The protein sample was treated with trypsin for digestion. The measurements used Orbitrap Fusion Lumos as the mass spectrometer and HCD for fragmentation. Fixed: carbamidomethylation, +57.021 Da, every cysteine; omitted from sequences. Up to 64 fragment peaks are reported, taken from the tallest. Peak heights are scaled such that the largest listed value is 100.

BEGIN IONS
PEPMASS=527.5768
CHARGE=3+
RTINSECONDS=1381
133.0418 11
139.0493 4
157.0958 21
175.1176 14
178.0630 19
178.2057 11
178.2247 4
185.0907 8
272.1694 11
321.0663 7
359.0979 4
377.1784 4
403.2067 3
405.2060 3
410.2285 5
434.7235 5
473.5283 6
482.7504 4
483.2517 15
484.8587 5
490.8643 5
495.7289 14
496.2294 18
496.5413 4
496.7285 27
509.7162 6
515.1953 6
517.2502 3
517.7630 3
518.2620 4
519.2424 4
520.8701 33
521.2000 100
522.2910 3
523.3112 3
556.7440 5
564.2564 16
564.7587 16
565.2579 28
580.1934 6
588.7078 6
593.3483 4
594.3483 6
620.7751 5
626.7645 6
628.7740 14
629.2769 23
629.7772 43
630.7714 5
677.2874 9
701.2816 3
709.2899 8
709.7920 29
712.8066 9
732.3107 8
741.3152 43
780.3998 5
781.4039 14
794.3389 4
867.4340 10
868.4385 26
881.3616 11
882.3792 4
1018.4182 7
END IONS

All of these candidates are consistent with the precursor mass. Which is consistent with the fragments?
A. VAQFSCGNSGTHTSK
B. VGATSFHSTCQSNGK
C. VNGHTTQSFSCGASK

Candidate B. Matching b and y ions: 1 for A, 10 for B and 1 for C.

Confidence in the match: 99%
Annotated peaks: y4 at 405.2060, y7 at 794.3389, y8 at 881.3616, y9 at 1018.4182, y9++ at 509.7162, y11++ at 626.7645, y12++ at 677.2874, y13++ at 712.8066, y14++ at 741.3152, b2 at 157.0958, y14-H2O++ at 732.3107, b14-NH3++ at 709.2899, immonium C(cam) at 133.0418